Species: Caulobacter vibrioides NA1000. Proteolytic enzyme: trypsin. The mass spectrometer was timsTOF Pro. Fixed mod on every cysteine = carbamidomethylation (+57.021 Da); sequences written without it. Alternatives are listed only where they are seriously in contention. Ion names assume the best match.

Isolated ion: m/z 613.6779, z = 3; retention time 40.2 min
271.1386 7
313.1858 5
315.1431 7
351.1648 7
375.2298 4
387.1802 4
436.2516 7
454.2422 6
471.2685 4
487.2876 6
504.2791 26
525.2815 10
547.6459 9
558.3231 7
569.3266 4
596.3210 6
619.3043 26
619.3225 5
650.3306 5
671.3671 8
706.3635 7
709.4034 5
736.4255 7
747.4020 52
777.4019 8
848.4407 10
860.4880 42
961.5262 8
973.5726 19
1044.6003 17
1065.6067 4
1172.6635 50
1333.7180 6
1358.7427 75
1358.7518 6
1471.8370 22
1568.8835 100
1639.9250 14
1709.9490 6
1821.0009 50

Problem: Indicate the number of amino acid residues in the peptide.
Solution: Peptide length = 17 residues.

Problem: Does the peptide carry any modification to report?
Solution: Modifications to report: none.

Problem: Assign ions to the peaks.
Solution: 271.1386 [b3], 313.1858 [int(GAAL)], 315.1431 [int(WGA)], 351.1648 [b4-NH3], 375.2298 [y3], 454.2422 [int(PLWG)], 487.2876 [y8(2+)], 504.2791 [y4], 525.2815 [int(PLWGA)], 558.3231 [y10(2+)], 596.3210 [int(PLWGAA)], 619.3043 [y5], 650.3306 [b6-NH3], 671.3671 [y12-NH3(2+)], 706.3635 [b7-H2O], 736.4255 [y13(2+)], 747.4020 [y6], 777.4019 [b8-H2O], 848.4407 [b9-H2O], 860.4880 [y7], 961.5262 [b10-H2O], 973.5726 [y8], 1044.6003 [y9], 1172.6635 [y11], 1358.7427 [y12], 1471.8370 [y13], 1568.8835 [y14], 1639.9250 [y15]

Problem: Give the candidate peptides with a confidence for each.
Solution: QAAPLWGAALIKDEVTR
Posterior probability: 99%

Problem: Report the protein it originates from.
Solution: UvrABC system protein C (uvrC, Q9A4F3), residues 16 to 32.

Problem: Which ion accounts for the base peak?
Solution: The peak at m/z 1568.8835 is the ion y14, which here means the last 14 residues (PLWGAALIKDEVTR), charge 1+.

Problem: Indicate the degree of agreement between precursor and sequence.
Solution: Calculated m/z: 613.6756; error: +3.7 ppm.